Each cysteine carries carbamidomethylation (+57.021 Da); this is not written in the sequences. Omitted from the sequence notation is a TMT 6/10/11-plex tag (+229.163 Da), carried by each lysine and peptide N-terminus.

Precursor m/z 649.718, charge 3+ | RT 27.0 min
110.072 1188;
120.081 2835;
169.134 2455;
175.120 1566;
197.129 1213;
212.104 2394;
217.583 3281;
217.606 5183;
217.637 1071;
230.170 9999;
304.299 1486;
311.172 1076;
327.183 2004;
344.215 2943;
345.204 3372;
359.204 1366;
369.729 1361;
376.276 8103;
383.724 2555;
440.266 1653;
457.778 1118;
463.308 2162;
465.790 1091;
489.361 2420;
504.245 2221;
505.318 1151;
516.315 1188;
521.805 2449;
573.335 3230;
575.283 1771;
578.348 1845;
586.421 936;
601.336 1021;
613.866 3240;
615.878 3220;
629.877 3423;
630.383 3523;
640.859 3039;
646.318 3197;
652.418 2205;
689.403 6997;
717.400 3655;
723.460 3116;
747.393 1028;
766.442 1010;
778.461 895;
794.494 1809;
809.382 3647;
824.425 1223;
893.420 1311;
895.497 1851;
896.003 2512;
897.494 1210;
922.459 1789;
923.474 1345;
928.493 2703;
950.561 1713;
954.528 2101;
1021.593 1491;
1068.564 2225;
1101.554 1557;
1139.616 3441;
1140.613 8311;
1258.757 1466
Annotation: 230.170 is tag ion | 345.204 is y4++ | 376.276 is y1 | 463.308 is y2 | 465.790 is b4++ | 516.315 is b5++ | 573.335 is b7++ | 629.877 is b8++ | 630.383 is b8++ M+1 | 689.403 is y4 | 1258.757 is b8
Call: DKVETGGLPESK
Est. probability: 98%
Also possible: none found
Elemental formula: C77[13C]12H150N17[15N]3O27
Theoretical neutral mass: 1946.1293 Da
Backbone bonds with an ion: 6 of 11
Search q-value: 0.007
Protein: La-related protein 7 (Larp7, Q5XI01)
Location: 276-287
Measured neutral mass: 1946.132 Da
Stretches of unproven order: D1-E4, P9-E10
Likely co-fragmented peptide: NCAAYLK, 2+, precursor 649.37. Ions: 489.361 is y2 | 504.245 is b2 | 575.283 is b3 | 646.318 is b4 | 723.460 is y4 | 809.382 is b5 | 954.528 is y6

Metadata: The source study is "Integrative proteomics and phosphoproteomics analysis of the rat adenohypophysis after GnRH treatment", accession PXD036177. Material from Rattus norvegicus was analysed. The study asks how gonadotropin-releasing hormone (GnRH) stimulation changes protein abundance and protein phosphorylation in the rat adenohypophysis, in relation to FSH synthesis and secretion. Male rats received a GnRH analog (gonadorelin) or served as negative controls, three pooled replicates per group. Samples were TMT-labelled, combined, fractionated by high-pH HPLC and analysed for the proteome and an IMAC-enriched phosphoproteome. Experimental condition: material: adenohypophysis; multiplexed conditions: negative control and GnRH (gonadorelin) treated. Proteins were proteolysed with trypsin. Measured on Q Exactive HF (HCD).